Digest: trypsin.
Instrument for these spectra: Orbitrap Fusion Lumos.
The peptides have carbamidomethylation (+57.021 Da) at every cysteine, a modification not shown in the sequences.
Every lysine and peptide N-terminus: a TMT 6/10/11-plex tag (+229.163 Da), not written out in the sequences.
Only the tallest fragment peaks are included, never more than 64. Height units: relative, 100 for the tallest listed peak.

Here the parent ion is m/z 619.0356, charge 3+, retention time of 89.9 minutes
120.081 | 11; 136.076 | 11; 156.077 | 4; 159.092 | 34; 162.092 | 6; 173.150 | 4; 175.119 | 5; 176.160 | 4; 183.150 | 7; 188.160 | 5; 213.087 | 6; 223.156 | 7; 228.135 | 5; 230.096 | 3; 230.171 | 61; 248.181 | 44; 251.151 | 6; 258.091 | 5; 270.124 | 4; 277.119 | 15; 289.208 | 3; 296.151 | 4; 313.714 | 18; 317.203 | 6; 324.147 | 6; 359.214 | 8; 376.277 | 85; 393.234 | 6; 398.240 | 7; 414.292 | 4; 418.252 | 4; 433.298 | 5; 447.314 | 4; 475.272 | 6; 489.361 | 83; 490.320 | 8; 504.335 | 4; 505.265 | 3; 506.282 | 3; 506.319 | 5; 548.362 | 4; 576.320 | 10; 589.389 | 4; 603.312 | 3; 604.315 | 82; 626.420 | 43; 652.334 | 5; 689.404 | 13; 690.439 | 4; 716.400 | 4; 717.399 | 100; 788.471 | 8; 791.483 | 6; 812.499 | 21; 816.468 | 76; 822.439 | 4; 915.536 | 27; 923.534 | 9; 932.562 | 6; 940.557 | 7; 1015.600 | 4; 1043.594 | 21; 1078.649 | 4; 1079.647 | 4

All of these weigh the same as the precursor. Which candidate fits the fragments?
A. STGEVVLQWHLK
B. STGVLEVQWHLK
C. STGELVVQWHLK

Pick C, STGELVVQWHLK.

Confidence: 99%
Marked peaks: [(159.092, "imm. W"), (223.156, "HL-CO internal"), (228.135, "VQ internal"), (230.171, "intact tag"), (251.151, "HL internal"), (289.208, "a1+"), (296.151, "WH-CO internal"), (313.714, "y3++"), (317.203, "b1+"), (324.147, "WH internal"), (376.277, "y1+"), (398.240, "y4-NH3++"), (418.252, "b2+"), (475.272, "b3+"), (489.361, "y2+"), (576.320, "a4+"), (604.315, "b4+"), (626.420, "y3+"), (689.404, "a5+"), (717.399, "b5+"), (788.471, "a6+"), (812.499, "y4+"), (816.468, "b6+"), (915.536, "b7+"), (923.534, "y5-NH3+"), (940.557, "y5+"), (1015.600, "a8+"), (1043.594, "b8+")]